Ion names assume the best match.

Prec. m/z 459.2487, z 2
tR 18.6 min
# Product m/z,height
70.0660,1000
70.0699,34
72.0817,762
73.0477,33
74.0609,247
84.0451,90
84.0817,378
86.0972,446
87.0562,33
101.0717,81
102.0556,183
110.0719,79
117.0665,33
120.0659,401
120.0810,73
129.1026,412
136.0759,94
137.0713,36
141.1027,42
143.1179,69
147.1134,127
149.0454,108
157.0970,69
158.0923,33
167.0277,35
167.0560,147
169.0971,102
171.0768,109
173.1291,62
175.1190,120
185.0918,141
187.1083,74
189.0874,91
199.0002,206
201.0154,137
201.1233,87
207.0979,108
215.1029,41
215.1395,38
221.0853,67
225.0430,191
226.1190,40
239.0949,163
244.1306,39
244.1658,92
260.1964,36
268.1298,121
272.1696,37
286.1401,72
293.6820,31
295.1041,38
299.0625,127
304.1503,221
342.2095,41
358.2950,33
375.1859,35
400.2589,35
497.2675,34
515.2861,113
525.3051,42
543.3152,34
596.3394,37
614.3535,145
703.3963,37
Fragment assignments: 120.0659 -> y1+ | 207.0979 -> y2+ | 304.1503 -> y3+ | 375.1859 -> y4+ | 703.3963 -> y7+ | 215.1029 -> b2+ | 543.3152 -> b5+ | 614.3535 -> b6+ | 102.0556 -> y1-H2O+ | 189.0874 -> y2-H2O+ | 286.1401 -> y3-H2O+ | 525.3051 -> b5-H2O+ | 596.3394 -> b6-H2O+ | 187.1083 -> a2+ | 400.2589 -> internal KTVA | 70.0660 -> imm(P) | 72.0817 -> imm(V) | 74.0609 -> imm(T) | 84.0817 -> imm(K-NH3)
Top candidate: VDKTVAPST - 99%
Chemical formula: C39H68N10O15
Theoretical neutral mass: 916.4866 Da
Mass error: -4.0 ppm
Bond coverage: 5 of 8
Observed mass: 916.483 Da
Order not shown by the fragments: V1-D2, K3-V5

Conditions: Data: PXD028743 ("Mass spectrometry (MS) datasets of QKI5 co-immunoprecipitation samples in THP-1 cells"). Origin (species): Homo sapiens. For digestion, trypsin was used. Recorded with HCD fragmentation (instrument: Q Exactive).